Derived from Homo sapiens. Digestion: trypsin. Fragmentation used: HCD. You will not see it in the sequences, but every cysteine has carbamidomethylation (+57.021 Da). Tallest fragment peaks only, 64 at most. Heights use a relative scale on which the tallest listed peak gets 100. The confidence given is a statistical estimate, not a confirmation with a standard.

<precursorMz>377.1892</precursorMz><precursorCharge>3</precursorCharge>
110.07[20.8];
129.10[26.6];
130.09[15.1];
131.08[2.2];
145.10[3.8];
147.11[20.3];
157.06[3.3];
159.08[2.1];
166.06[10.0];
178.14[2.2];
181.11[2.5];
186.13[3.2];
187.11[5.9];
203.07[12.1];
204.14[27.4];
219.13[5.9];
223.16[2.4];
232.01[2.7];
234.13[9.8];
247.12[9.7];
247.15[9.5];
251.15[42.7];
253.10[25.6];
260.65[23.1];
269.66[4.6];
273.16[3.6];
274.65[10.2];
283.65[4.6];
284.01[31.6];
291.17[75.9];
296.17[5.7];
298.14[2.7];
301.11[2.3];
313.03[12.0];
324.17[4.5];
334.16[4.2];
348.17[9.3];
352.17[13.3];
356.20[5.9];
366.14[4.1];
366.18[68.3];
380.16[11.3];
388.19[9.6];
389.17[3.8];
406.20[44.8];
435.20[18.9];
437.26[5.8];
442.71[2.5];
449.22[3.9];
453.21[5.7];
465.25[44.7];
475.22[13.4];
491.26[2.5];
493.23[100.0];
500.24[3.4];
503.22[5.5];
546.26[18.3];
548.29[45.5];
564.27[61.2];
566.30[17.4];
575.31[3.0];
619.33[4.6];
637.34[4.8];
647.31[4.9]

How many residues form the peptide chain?
A total of 11 residues.

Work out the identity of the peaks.
147.11: y1, 204.14: y2, 291.17: y3, 406.20: y4, 493.23: y5, 247.12: y5²⁺, 564.27: y6, 251.15: b2, 366.18: b3, 465.25: b4, 566.30: b5, 283.65: b5²⁺, 637.34: b6, 129.10: y1-H2O, 130.09: y1-NH3, 186.13: y2-H2O, 187.11: y2-NH3, 273.16: y3-H2O, 388.19: y4-H2O, 389.17: y4-NH3, 475.22: y5-H2O, 546.26: y6-H2O, 647.31: y7-H2O, 348.17: b3-H2O, 548.29: b5-H2O, 274.65: b5-H2O²⁺, 619.33: b6-H2O, 223.16: a2, 437.26: a4, 131.08: int(AS-CO), 159.08: int(AS), 203.07: int(SD), 253.10: int(HN(+0.98)), 352.17: int(HN(+0.98)V), 453.21: int(HN(+0.98)VT), 110.07: imm H

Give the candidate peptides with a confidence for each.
{"IHN(+0.98)VTASDSGK": "very high, 99%"}